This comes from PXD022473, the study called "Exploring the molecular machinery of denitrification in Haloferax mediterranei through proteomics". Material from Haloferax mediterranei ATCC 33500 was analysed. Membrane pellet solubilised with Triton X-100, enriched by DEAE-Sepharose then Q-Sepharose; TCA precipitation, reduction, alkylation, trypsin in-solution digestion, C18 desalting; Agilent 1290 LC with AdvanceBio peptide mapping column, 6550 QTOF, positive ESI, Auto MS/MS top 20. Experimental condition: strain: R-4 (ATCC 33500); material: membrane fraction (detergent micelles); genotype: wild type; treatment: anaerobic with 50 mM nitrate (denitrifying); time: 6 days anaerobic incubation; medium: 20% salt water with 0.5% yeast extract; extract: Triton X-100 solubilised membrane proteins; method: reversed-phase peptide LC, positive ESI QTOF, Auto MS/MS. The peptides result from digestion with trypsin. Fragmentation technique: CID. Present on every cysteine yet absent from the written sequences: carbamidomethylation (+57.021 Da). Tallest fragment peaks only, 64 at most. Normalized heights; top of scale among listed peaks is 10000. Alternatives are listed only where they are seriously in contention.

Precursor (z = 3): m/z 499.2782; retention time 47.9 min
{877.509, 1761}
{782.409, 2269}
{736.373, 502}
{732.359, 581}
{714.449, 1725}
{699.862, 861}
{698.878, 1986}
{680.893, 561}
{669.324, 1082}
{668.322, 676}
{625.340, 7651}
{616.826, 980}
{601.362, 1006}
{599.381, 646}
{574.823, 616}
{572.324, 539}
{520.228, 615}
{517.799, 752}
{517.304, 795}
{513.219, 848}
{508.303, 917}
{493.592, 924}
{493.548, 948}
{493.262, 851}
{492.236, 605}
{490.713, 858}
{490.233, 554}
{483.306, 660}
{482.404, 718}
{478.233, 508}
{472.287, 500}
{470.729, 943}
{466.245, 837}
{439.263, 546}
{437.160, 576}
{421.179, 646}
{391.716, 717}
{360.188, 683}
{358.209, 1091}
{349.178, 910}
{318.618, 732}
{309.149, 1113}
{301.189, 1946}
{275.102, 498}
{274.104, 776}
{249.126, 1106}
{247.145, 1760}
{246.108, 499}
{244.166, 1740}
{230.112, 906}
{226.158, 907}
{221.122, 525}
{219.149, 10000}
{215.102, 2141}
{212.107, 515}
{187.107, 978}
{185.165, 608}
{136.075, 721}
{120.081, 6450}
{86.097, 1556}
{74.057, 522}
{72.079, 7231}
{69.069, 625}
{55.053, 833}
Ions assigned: 244.166 -> y2 +PK; 601.362 -> y5 +TQK; 301.189 -> y5++; 714.449 -> y6 +I; 877.509 -> y7 +Y; 439.263 -> y7++; 517.304 -> y9++ +GV; 574.823 -> y10++ +D; 625.340 -> y11++ +T; 698.878 -> y12++ +F; 247.145 -> b2 +VF; 508.303 -> y9-H2O++; 616.826 -> y11-NH3++; 219.149 -> a2; 493.592 -> precursor-NH3+++; 230.112 -> TQ internal; 274.104 -> TDG internal; 358.209 -> TQK internal; 72.079 -> imm(V); 86.097 -> imm(L/I); 120.081 -> imm(F); 136.075 -> imm(Y)
What it could be:
1. VFTDGVYITQKPK 0.99
Calculated monoisotopic mass: 1494.8082 Da; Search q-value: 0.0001; Observed mass: 1494.813 Da